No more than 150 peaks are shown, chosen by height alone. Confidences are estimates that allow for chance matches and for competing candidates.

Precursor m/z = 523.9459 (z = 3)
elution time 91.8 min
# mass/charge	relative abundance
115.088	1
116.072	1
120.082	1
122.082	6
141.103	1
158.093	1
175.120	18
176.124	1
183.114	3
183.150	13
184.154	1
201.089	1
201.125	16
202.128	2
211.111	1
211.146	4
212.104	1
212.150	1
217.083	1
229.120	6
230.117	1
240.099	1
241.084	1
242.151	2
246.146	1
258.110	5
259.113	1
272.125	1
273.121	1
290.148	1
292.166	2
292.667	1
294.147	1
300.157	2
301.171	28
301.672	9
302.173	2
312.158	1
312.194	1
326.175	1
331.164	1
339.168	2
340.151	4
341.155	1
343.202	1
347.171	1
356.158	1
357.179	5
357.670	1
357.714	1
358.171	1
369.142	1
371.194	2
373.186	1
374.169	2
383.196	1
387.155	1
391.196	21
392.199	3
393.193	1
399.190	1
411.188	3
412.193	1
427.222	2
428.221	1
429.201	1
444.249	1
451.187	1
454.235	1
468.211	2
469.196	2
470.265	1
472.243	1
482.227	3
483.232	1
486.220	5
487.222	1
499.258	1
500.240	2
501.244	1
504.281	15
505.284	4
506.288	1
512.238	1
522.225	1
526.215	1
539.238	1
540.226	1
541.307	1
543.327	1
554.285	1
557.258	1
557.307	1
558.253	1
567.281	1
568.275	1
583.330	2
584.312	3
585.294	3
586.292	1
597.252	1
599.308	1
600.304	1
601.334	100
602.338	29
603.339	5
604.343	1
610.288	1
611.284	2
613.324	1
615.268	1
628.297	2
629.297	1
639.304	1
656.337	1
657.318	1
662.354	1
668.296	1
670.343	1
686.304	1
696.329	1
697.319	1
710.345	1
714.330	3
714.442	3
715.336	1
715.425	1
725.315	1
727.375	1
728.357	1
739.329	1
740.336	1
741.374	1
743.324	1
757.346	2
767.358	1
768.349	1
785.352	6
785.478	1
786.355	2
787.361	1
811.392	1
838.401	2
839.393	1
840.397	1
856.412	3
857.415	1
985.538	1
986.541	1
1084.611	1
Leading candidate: DLQEVEAALPITDR
Reliability: 0.99
Theoretical neutral mass: 1568.8046 Da
Cleavages seen: 11 of 13
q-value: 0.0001
Neutral mass: 1568.816 Da
Order taken from the database: D1-L2
Identified fragments:
158.093  y1-NH3
175.120  y1
176.124  y1 iso1
183.150  int LP-CO
184.154  int LP-CO iso1
201.089  int EA
201.125  a2
202.128  a2 iso1
211.111  b2-H2O
211.146  int LP
212.150  int LP iso1
217.083  int TD
229.120  b2
230.117  int QE-CO
240.099  int QE-H2O
242.151  int LQ
258.110  int QE
259.113  int QE iso1
272.125  int EAA
273.121  y2-NH3
290.148  y2
292.166  y5-H2O++
292.667  y5-H2O++ iso1
300.157  int VEA
301.171  y5++
301.672  y5++ iso1
302.173  y5++ iso2
312.194  int PIT
339.168  b3-H2O
340.151  b3-NH3
341.155  b3-NH3 iso1
357.179  b3
357.714  y6++
371.194  int LQE
373.186  y3-H2O
374.169  y3-NH3
391.196  y3
392.199  y3 iso1
427.222  int PITD
428.221  int PITD iso1
429.201  int EVEA
468.211  b4-H2O
469.196  b4-NH3
470.265  int LQEV
486.220  b4
487.222  b4 iso1
504.281  y4
505.284  y4 iso1
506.288  y4 iso2
567.281  b5-H2O
584.312  y5-NH3
585.294  b5
601.334  y5
602.338  y5 iso1
603.339  y5 iso2
604.343  y5 iso3
662.354  y12-H2O++
696.329  b6-H2O
714.330  b6
715.336  b6 iso1
767.358  b7-H2O
768.349  b7-NH3
838.401  b8-H2O
856.412  b8
857.415  b8 iso1
985.538  y9
986.541  y9 iso1
1084.611  y10

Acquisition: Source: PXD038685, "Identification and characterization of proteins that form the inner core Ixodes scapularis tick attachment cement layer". The study covers Ixodes scapularis and Oryctolagus cuniculus. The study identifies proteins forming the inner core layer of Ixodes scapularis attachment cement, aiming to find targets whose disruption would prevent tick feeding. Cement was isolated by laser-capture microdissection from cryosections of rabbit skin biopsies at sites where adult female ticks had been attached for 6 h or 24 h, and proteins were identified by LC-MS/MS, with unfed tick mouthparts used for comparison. The protease used was trypsin. Acquisition was done on Q Exactive HF.